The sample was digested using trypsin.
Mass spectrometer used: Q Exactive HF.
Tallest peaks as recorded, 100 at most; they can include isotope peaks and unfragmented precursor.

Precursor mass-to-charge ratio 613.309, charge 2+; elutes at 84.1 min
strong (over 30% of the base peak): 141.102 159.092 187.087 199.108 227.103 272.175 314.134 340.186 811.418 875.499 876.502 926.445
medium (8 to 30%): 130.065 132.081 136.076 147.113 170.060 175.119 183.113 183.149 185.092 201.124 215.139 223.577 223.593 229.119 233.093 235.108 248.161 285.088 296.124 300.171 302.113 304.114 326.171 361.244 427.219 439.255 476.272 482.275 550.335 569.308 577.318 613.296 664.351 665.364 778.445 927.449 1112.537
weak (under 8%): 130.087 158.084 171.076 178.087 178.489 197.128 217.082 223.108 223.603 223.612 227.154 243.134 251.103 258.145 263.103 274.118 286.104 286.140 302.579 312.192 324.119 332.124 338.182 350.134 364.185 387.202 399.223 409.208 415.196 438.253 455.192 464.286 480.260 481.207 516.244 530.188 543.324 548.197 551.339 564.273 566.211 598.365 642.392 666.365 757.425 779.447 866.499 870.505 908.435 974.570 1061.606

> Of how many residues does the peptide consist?
Number of residues: 10.

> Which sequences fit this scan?
LWDFSTDLTK
ID confidence: confident, 99%
Lower-ranked matches: none found

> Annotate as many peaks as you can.
y1: 147.113
y2: 248.161
y3: 361.244
y4: 476.272
y5: 577.318
y6: 664.351
y7: 811.418
y8: 926.445
y9: 1112.537
b2: 300.171
b3: 415.196
y1-NH3: 130.087
y8-H2O: 908.435
a2: 272.175
a3: 387.202
int(STD-H2O): 286.104
int(STD): 304.114
int(DFS-H2O): 332.124
int(DFS): 350.134
immonium W: 159.092
y8 isotope: 927.449
Apparently also in the isolation window: YSVPLDLVYR, charge 2, m/z 612.83; its peaks: y1 175.119, b2 251.103, y2 338.182, y4 550.335, y5 665.364, y6 778.445, y7 875.499, y8 974.570